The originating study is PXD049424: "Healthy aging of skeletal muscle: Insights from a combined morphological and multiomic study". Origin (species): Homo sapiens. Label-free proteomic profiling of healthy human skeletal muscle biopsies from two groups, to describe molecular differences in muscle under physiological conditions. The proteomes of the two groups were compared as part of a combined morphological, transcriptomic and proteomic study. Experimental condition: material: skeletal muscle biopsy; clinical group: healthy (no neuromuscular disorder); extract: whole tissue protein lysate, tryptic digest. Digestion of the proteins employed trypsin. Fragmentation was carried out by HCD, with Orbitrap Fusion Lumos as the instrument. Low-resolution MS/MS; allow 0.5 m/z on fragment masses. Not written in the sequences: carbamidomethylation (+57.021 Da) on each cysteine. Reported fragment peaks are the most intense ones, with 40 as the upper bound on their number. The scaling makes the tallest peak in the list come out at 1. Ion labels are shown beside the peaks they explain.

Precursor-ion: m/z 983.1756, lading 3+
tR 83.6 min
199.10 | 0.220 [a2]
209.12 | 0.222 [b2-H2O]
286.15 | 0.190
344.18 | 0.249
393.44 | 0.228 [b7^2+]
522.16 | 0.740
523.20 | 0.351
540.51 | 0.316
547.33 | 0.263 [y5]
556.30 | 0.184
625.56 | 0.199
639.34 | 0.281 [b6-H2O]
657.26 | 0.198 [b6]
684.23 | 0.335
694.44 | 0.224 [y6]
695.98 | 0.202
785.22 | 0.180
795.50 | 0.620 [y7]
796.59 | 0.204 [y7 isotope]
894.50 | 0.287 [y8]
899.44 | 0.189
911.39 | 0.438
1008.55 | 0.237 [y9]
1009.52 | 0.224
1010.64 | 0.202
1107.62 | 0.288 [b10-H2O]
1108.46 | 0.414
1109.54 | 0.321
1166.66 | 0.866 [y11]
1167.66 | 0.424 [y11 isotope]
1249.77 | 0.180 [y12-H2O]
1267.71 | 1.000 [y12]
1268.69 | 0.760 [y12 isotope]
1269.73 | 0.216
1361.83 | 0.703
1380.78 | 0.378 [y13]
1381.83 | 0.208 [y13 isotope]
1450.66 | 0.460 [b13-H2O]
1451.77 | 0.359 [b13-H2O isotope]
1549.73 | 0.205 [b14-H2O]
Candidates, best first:
1) EPPSFVQKPDPMDVLTGTNVTFTSIVK [near certain]
PTMs: none | Molecular formula: C133H211N31O42S | Error: +0.0 ppm | Organism: Homo sapiens | Neutral mass: 2946.505 Da | Residues whose order the peaks leave open: E1-V6, K8-V14, G17-T18, T23-K27